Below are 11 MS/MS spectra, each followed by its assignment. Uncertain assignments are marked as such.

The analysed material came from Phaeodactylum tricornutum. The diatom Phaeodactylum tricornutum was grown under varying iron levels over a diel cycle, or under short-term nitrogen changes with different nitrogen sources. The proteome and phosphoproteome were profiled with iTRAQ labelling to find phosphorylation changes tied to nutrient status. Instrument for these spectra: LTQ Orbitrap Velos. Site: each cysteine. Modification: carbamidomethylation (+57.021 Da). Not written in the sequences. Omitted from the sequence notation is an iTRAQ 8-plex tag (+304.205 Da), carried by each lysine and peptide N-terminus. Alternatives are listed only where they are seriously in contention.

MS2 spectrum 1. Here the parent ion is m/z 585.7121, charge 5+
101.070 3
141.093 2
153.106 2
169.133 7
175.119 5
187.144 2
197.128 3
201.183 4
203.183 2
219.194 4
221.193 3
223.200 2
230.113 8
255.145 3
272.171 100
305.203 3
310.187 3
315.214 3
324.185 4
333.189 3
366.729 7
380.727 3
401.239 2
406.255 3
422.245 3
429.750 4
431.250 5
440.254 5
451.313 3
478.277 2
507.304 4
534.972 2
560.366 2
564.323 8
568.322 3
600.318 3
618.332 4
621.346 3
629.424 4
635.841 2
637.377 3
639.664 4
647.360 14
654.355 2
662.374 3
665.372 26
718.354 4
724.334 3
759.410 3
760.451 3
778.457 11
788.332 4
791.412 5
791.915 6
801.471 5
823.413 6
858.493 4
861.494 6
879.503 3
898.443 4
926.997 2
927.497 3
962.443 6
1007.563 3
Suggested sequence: TTGTITQPVKGDGPPM[Oxidation]AM[Oxidation]IDPR selected as M+1, 80% or TTGTITQPVKGDGPP[Oxidation]MAM[Oxidation]IDPR selected as M+1, 15%
Same sequence; the site is what is uncertain.
Observed mass: 2923.524 Da (M+1 peak)
Explained peaks under the best match:
175.119  y1 +R
272.171  y2 +P
718.354  y6
962.443  y8 +PM[Oxidation]
639.664  y15+++
406.255  b1 +T
507.304  b2 +T
564.323  b3 +G
665.372  b4 +T
778.457  b5 +I
879.503  b6 +T
1007.563  b7 +Q
255.145  y2-NH3
654.355  y6-CH4SO
898.443  y8-CH4SO
647.360  b4-H2O
760.451  b5-H2O
861.494  b6-H2O
637.377  a4
169.133  int PV-CO
197.128  int PV
230.113  int TQ
440.254  int ITQP
629.424  int PVK
662.374  int KGDG
801.471  int PVKGD
858.493  int PVKGDG
101.070  immonium Q

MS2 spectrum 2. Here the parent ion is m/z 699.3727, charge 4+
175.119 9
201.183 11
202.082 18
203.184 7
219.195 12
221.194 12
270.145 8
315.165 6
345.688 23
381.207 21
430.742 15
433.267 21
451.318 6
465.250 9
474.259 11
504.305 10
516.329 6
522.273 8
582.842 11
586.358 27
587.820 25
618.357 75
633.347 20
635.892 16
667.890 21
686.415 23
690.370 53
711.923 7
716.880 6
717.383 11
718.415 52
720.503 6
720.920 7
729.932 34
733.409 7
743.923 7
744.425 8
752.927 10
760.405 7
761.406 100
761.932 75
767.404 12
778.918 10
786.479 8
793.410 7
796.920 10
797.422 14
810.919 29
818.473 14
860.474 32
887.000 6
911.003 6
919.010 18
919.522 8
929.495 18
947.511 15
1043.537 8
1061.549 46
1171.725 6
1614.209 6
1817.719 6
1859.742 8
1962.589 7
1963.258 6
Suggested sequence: QAEGAVSNLSTVAS[Phospho]LM[Oxidation]DLKR, 99%
Observed mass: 2793.462 Da
Explained peaks:
175.119  y1 +R
720.503  y3 +LK
716.880  y9++
767.404  y10++ +T
810.919  y11++ +S
433.267  b1 +Q
504.305  b2 +A
633.347  b3 +E
690.370  b4 +G
761.406  b5 +A
860.474  b6 +V
947.511  b7 +S
1061.549  b8 +N
582.842  y7-H3PO4++
618.357  y8-H3PO4++
667.890  y9-H3PO4++
718.415  y10-H3PO4++
761.932  y11-H3PO4++
778.918  y11-CH4SO++
919.010  y14-H3PO4++
929.495  b7-H2O
1043.537  b8-H2O
733.409  a5
919.522  a7
202.082  int SN
315.165  int SNL

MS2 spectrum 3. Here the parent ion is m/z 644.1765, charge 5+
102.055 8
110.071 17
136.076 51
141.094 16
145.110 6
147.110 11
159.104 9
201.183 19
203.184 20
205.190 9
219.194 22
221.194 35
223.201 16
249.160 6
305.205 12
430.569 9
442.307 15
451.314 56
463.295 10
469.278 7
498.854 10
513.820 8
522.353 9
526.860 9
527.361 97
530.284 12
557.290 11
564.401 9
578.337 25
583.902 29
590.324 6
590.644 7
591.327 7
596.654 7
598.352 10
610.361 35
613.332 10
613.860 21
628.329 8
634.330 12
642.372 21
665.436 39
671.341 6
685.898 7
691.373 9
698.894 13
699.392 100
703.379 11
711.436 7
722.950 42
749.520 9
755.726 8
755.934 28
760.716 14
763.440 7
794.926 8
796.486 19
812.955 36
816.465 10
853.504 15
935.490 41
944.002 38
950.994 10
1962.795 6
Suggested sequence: STKTEAGNLNFDYLGLKK selected as M+1, 99%
Observed mass: 3215.846 Da (M+1 peak)
Explained peaks:
451.314  y1 +K
442.307  y2++ +K
498.854  y3++ +L
527.361  y4++ +G
583.902  y5++ +L
665.436  y6++ +Y
722.950  y7++ +D
796.486  y8++ +F
853.504  y9++ +N
463.295  b3++ +STK
513.820  b4++ +T
578.337  b5++ +E
613.860  b6++ +A
642.372  b7++ +G
699.392  b8++ +N
755.934  b9++ +L
812.955  b10++ +N
944.002  b12++ +FD
935.490  b12-NH3++
102.055  immonium E
136.076  immonium Y

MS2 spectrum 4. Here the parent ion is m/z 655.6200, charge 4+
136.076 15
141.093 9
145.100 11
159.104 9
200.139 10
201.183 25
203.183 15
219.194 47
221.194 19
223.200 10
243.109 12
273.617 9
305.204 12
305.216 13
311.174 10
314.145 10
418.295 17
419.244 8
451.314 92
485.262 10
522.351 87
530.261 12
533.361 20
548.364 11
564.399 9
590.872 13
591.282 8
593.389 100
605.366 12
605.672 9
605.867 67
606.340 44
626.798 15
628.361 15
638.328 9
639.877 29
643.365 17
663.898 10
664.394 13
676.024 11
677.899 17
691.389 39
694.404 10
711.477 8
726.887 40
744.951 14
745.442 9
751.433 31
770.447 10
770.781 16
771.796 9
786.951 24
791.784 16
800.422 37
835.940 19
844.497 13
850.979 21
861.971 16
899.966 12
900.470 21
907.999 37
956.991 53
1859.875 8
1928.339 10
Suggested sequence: none found
Observed mass: 2618.451 Da

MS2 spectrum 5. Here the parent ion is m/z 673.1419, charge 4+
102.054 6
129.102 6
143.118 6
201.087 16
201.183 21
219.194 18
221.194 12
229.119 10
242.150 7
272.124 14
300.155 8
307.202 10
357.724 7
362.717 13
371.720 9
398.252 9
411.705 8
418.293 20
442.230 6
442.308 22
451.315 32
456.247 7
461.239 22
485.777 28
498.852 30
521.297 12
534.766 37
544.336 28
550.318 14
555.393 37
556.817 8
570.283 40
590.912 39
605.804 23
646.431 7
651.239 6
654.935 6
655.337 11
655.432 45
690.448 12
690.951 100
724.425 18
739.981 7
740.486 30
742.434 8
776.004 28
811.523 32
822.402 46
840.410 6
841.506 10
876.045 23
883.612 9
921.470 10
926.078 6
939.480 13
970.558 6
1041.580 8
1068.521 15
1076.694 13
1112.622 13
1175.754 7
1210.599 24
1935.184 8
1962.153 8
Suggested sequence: IGS[Phospho]PTVEAAVAEALLKK, 99%
Observed mass: 2688.538 Da
Explained peaks:
451.315  y1 +K
883.612  y2 +K
442.308  y2++
498.852  y3++ +L
555.393  y4++ +L
590.912  y5++ +A
655.432  y6++ +E
690.951  y7++ +A
740.486  y8++ +V
776.004  y9++ +A
811.523  y10++ +A
876.045  y11++ +E
418.293  b1 +I
840.410  b5
939.480  b6 +V
1068.521  b7 +E
1210.599  b9 +AA
646.431  y6-H2O++
544.336  b3-H3PO4
742.434  b5-H3PO4
822.402  b5-H2O
841.506  b6-H3PO4
921.470  b6-H2O
1041.580  b8-H3PO4
1112.622  b9-H3PO4
201.087  int EA
229.119  int VE
242.150  int AAV
272.124  int EAA
300.155  int VEA
102.054  immonium E

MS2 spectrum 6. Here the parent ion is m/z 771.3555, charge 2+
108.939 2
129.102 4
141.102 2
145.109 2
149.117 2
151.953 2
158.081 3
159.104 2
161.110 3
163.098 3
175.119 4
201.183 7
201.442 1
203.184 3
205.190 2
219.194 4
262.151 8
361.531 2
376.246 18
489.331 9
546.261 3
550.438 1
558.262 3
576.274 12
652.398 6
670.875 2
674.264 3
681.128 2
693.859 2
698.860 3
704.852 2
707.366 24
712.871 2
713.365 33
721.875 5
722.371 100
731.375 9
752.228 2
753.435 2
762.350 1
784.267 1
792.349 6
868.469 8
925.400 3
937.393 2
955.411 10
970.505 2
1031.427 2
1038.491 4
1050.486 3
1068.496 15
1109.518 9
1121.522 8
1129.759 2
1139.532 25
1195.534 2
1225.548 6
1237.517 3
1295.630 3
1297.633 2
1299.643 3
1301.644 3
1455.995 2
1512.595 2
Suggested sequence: ALYTDSASS[Phospho]SR, 40% or ALYTDS[Phospho]ASSSR, 30% or ALYTDSAS[Phospho]SSR, 25%
Same sequence; the site is what is uncertain.
Observed mass: 1540.696 Da
Explained peaks under the best match:
175.119  y1 +R
262.151  y2 +S
674.264  y6
376.246  b1 +A
489.331  b2 +L
652.398  b3 +Y
753.435  b4 +T
868.469  b5 +D
576.274  y6-H3PO4
792.349  y8-H3PO4
955.411  y9-H3PO4
1068.496  y10-H3PO4
722.371  p-H3PO4++
762.350  p-H2O++

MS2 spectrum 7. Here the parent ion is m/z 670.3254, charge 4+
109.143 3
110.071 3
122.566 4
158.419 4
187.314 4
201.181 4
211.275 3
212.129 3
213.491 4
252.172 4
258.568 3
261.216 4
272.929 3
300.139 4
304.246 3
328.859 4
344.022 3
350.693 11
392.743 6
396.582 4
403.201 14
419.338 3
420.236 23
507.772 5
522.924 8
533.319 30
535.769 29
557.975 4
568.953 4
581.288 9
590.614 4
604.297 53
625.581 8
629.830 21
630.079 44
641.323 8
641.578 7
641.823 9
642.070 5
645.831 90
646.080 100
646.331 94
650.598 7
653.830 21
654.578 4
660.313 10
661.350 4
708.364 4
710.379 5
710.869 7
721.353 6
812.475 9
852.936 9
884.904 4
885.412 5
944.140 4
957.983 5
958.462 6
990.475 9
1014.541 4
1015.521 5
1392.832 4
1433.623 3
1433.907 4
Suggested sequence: none found
Observed mass: 2677.272 Da

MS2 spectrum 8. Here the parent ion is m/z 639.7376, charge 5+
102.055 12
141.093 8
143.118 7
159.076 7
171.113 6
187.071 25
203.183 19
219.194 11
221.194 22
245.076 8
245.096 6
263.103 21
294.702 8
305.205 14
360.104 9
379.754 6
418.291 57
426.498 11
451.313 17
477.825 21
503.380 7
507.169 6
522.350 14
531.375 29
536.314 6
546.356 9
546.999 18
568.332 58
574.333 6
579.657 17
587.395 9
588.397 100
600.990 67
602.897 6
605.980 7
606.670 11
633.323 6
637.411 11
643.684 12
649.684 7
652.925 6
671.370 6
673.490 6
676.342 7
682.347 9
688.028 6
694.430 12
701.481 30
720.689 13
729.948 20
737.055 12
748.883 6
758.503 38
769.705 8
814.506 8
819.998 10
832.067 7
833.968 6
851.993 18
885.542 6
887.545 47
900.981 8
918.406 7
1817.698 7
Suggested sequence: LLGLGEFDEDPM[Oxidation]ANS[Phospho]LHKAK selected as M+1, 85% or LLGLGEFDEDP[Oxidation]MANS[Phospho]LHKAK selected as M+1, 15%
Same sequence; the site is what is uncertain.
Observed mass: 3193.652 Da (M+1 peak)
Explained peaks under the best match:
451.313  y1 +K
522.350  y2 +A
477.825  y3++ +K
546.356  y4++ +H
602.897  y5++ +L
900.981  y10++
600.990  y10+++
682.347  y12+++ +ED
720.689  y13+++ +D
769.705  y14+++ +F
418.291  b1 +L
531.375  b2 +L
588.397  b3 +G
701.481  b4 +L
758.503  b5 +G
887.545  b6 +E
637.411  y6-H3PO4++
694.430  y7-H3PO4++
729.948  y8-H3PO4++
851.993  y10-H3PO4++
503.380  a2
673.490  a4
143.118  int LG-CO
159.076  int GE-CO
171.113  int LG
187.071  int GE
245.076  int DE
245.096  int PM[Oxidation]
263.103  int FD
360.104  int DED
507.169  int FDED
102.055  immonium E
305.205  tag ion

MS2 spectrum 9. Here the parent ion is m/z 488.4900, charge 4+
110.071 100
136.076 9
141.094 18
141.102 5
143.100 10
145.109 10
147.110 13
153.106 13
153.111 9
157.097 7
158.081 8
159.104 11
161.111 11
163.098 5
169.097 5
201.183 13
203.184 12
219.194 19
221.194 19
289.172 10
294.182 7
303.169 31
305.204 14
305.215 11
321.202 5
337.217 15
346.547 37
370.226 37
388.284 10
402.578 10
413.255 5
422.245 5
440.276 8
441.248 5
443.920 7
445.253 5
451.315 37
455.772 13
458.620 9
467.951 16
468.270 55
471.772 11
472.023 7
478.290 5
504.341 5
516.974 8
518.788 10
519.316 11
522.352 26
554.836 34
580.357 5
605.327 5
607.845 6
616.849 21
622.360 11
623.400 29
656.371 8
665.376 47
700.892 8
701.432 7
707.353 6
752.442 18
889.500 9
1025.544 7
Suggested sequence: none found
Observed mass: 1949.931 Da

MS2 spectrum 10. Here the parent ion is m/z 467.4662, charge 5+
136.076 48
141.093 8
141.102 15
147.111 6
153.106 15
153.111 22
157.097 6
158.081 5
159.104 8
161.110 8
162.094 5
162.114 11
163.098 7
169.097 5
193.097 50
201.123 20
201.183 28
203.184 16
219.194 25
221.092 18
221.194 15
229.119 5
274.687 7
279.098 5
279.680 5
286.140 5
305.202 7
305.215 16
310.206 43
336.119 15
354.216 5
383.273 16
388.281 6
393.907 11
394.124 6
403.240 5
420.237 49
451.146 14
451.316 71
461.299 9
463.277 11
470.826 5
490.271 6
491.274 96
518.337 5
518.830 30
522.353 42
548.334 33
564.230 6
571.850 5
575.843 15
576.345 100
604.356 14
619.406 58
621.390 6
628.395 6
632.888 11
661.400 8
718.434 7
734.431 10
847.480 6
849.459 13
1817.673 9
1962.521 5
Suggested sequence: DAIKDIGYDDPAK, 99%
Observed mass: 2332.295 Da
Explained peaks:
451.316  y1 +K
522.353  y2 +A
619.406  y3 +P
310.206  y3++
734.431  y4 +D
849.459  y5 +D
420.237  b1 +D
491.274  b2 +A
604.356  b3 +I
518.830  b4++ +K
576.345  b5++ +D
632.888  b6++ +I
661.400  b7++ +G
463.277  a2
141.102  int PA-CO
169.097  int PA
193.097  int GY-CO
201.123  int DI-CO
221.092  int GY
229.119  int DI
279.098  int YD
286.140  int DIG
336.119  int GYD
394.124  int YDD
451.146  int GYDD
548.334  int KD
718.434  int KDIG
136.076  immonium Y
305.215  tag ion

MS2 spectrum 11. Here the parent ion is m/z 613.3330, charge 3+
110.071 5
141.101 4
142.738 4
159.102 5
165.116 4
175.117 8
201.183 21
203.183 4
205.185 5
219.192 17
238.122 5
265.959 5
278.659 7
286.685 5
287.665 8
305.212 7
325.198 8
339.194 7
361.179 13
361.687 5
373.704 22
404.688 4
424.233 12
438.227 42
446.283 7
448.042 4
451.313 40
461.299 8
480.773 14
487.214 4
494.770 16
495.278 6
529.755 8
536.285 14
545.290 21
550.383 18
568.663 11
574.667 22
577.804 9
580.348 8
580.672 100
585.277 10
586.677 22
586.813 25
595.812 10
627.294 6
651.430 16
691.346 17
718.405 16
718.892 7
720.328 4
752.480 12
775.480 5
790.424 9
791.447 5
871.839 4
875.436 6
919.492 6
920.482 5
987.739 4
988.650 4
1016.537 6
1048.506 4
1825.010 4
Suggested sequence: RSES[Phospho]ELTTVK, 95%
Observed mass: 1836.977 Da
Explained peaks:
451.313  y1 +K
550.383  y2 +V
651.430  y3 +T
752.480  y4 +T
339.194  b3++ +RSE
487.214  b5++ +S[Phospho]E
373.704  b4-H3PO4++
875.436  b5-H3PO4
438.227  b5-H3PO4++
494.770  b6-H3PO4++
545.290  b7-H3PO4++
585.277  b7-H2O++
595.812  b8-H3PO4++
580.672  p-H3PO4+++
919.492  p++
305.212  tag ion
495.278  b6-H3PO4++ M+1